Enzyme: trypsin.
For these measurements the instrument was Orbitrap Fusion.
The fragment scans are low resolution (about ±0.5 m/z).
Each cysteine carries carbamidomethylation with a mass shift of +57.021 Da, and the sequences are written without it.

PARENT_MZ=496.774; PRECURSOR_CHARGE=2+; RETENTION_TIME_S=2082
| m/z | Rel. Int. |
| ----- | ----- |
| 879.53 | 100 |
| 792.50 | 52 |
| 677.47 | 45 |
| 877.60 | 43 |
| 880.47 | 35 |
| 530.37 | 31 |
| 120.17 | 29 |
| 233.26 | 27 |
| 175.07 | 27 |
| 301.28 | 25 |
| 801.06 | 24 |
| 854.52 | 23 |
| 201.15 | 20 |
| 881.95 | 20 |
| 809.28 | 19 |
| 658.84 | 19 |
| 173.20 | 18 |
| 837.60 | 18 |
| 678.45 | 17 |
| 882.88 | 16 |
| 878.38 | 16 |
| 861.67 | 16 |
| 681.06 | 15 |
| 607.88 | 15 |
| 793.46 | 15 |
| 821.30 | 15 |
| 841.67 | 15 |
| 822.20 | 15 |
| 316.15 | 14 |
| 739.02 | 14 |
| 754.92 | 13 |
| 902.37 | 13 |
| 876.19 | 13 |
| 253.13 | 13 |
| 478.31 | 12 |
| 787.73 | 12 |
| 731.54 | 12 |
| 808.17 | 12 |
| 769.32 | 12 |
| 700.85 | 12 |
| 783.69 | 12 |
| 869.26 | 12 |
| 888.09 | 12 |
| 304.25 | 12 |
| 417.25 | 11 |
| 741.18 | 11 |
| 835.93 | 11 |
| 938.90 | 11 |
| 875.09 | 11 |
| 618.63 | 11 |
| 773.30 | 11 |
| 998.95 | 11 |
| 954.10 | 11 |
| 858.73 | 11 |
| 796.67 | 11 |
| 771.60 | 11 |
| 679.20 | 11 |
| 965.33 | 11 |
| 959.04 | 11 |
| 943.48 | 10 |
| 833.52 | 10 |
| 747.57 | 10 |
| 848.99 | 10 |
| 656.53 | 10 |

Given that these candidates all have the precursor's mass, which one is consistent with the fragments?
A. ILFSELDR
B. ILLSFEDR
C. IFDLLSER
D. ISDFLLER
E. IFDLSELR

Answer: D
Match counts for b and y ions: 2 for A, 2 for B, 4 for C, 9 for D and 4 for E.

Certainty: secure
Interpreted peaks: 175.07 -> y1; 304.25 -> y2; 417.25 -> y3; 530.37 -> y4; 677.47 -> y5; 792.50 -> y6; 879.53 -> y7; 201.15 -> b2; 316.15 -> b3; 173.20 -> a2; 120.17 -> Imm-F; 678.45 -> y5 isotope; 793.46 -> y6 isotope; 880.47 -> y7 isotope